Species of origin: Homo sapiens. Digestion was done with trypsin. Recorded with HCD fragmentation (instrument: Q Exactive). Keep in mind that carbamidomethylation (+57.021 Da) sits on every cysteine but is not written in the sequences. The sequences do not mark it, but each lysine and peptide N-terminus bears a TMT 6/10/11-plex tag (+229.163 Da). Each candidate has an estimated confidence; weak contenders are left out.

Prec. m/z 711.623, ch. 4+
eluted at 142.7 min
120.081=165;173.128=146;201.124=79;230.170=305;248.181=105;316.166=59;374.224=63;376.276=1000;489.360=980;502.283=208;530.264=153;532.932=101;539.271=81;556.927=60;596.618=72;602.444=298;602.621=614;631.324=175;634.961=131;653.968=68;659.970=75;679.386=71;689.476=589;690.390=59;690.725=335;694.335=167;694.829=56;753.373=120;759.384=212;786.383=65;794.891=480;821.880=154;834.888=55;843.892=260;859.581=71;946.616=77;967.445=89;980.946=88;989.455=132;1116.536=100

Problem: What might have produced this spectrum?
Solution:
- SGQEQIEDRDTM[Oxidation]DFSGLSLIK - 0.90

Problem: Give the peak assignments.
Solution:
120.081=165 immonium F;173.128=146 internal LS-CO;201.124=79 internal LS;230.170=305 cleaved tag;248.181=105 n/a;316.166=59 n/a;374.224=63 b2;376.276=1000 y1;489.360=980 y2;502.283=208 b3;530.264=153 n/a;532.932=101 n/a;539.271=81 n/a;556.927=60 n/a;596.618=72 n/a;602.444=298 y3;602.621=614 n/a;631.324=175 b4;634.961=131 n/a;653.968=68 n/a;659.970=75 n/a;679.386=71 n/a;689.476=589 y4;690.390=59 n/a;690.725=335 n/a;694.335=167 b10²⁺;694.829=56 n/a;753.373=120 n/a;759.384=212 b5;786.383=65 n/a;794.891=480 n/a;821.880=154 n/a;834.888=55 n/a;843.892=260 n/a;859.581=71 y6;946.616=77 y7;967.445=89 n/a;980.946=88 n/a;989.455=132 n/a;1116.536=100 b8